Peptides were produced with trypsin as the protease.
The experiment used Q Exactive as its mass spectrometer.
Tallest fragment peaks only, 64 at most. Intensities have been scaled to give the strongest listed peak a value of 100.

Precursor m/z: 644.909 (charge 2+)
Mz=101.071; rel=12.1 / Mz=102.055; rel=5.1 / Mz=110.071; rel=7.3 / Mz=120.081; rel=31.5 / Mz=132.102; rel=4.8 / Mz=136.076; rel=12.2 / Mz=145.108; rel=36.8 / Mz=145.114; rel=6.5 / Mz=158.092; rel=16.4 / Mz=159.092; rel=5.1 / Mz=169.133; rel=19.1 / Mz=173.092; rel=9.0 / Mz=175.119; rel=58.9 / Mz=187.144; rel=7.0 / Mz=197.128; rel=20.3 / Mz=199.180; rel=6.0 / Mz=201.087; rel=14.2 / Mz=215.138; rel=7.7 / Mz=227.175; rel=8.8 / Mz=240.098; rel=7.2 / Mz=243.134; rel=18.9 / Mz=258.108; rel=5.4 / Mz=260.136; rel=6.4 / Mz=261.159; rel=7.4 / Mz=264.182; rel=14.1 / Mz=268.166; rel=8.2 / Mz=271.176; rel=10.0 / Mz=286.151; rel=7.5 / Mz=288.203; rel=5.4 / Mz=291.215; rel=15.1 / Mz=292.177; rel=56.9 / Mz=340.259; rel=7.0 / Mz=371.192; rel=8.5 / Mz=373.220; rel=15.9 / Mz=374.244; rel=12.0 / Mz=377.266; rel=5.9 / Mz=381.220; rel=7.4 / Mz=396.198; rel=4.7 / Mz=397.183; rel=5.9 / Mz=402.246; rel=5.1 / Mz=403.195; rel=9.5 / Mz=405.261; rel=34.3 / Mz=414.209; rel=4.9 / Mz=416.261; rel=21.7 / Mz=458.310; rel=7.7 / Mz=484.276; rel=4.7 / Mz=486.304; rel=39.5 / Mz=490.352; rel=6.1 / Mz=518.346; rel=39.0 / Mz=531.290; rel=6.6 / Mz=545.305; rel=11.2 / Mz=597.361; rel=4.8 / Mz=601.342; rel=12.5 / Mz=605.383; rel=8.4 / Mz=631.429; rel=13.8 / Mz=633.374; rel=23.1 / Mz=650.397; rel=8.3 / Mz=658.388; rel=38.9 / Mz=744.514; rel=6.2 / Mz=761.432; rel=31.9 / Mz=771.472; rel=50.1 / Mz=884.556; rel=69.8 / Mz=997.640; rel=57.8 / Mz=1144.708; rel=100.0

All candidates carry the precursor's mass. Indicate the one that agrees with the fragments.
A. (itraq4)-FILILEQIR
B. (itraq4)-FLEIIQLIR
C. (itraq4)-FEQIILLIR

A, peptide (itraq4)-FILILEQIR.

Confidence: secure, 99%
Explained peaks: 175.12 -> y1+ | 288.20 -> y2+ | 416.26 -> y3+ | 545.31 -> y4+ | 658.39 -> y5+ | 771.47 -> y6+ | 884.56 -> y7+ | 997.64 -> y8+ | 292.18 -> b1+ | 405.26 -> b2+ | 518.35 -> b3+ | 631.43 -> b4+ | 744.51 -> b5+ | 158.09 -> y1-NH3+ | 271.18 -> y2-NH3+ | 264.18 -> a1+ | 377.27 -> a2+ | 490.35 -> a3+ | 199.18 -> internal IL-CO | 215.14 -> internal LE-CO | 227.18 -> internal IL | 240.10 -> internal EQ-H2O | 243.13 -> internal LE | 258.11 -> internal EQ | 340.26 -> internal ILI | 371.19 -> internal LEQ | 484.28 -> internal ILEQ | 101.07 -> Imm-Q | 102.06 -> Imm-E | 120.08 -> Imm-F | 145.11 -> whole tag